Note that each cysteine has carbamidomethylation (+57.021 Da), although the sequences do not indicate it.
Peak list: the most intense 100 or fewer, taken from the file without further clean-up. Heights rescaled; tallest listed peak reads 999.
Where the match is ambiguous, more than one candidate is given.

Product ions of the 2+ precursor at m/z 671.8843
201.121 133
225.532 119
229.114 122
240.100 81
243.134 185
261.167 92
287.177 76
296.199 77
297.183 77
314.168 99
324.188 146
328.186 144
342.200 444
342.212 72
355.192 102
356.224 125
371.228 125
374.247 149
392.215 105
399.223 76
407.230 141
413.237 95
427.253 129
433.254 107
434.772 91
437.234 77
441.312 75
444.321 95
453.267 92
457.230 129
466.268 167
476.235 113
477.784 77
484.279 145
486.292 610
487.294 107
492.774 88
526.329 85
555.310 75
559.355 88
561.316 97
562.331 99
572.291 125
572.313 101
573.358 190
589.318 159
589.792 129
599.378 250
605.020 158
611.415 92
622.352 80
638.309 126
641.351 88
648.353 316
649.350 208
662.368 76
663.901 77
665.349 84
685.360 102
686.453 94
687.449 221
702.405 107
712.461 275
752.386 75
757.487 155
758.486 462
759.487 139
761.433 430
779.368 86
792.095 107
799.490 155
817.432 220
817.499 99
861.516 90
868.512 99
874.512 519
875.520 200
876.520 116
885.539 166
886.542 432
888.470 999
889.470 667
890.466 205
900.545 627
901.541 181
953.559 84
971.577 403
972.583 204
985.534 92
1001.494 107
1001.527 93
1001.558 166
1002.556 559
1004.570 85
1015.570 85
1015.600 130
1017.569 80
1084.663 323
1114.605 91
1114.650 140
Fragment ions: {"201.121": "a2", "229.114": "b2", "324.188": "b3-H2O", "342.200": "b3", "476.235": "y4", "492.774": "y9-NH3(2+)", "526.329": "b5", "572.291": "y5-NH3", "589.318": "y5", "641.351": "b6", "702.405": "y6", "817.432": "y7", "888.470": "y8", "889.470": "y8 isotope", "890.466": "y8 2nd isotope", "1001.558": "y9", "1114.650": "y10"}
Likeliest peptide: DILIADLIAEEK
ID confidence: 0.90
Calculated mass: 1341.7391 Da
Precursor error: +11.1 ppm
Cleavages seen: 7 of 11
Order not shown by the fragments: D1-I2, A9-K12
Likely co-fragmented peptide: VDIEQAIELIAK, charge 2, m/z 671.38; its peaks: b3 328.186, y4 444.321, b4 457.230, y5 573.358, y7 757.487, y8 885.539

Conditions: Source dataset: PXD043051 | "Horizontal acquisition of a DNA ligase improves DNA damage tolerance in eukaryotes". Derived from Adineta vaga. Recorded for this sample: material: whole animal soluble protein extract. For digestion, trypsin was used. These spectra were measured on timsTOF Pro.